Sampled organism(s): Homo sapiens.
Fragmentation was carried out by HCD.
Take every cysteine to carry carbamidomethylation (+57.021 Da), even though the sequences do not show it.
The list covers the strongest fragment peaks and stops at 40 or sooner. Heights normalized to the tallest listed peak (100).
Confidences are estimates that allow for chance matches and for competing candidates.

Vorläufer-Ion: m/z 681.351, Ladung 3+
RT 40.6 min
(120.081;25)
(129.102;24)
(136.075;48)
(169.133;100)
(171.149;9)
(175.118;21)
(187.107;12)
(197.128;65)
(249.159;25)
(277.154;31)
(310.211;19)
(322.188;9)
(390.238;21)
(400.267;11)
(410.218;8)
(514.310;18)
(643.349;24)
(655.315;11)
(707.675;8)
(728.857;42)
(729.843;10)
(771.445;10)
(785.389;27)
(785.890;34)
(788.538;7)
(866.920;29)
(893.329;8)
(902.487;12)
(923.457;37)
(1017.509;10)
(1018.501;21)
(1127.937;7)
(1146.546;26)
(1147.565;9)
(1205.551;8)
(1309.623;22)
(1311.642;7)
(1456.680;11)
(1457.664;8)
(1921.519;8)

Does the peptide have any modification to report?
No modifications to list.

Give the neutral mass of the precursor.
2041.031 Da, i.e. (m/z − 1.00728) × 3.

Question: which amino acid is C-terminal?
The residue is arginine (R).

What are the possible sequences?
- PVLYLFYEDMKENPKR, 99%

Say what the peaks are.
120.081 is immonium F, 136.075 is immonium Y, 169.133 is a2, 175.118 is y1, 197.128 is b2, 249.159 is int(LY-CO), 277.154 is int(LY), 310.211 is b3, 390.238 is int(LYL), 400.267 is y3, 514.310 is y4, 643.349 is y5, 655.315 is y10(2+), 728.857 is y11(2+), 771.445 is y6, 785.389 is y12(2+), 785.890 is y12(2+)+i, 866.920 is y13(2+), 902.487 is y7, 923.457 is y14(2+), 1017.509 is y8, 1146.546 is y9, 1309.623 is y10, 1456.680 is y11

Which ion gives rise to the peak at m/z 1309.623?
The peak at m/z 1309.623 is y10: the last 10 residues (YEDMKENPKR), charge 1+.

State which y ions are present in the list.
y1, y3, y4, y5, y6, y7, y8, y9, y10, y11, y12, y13 and y14.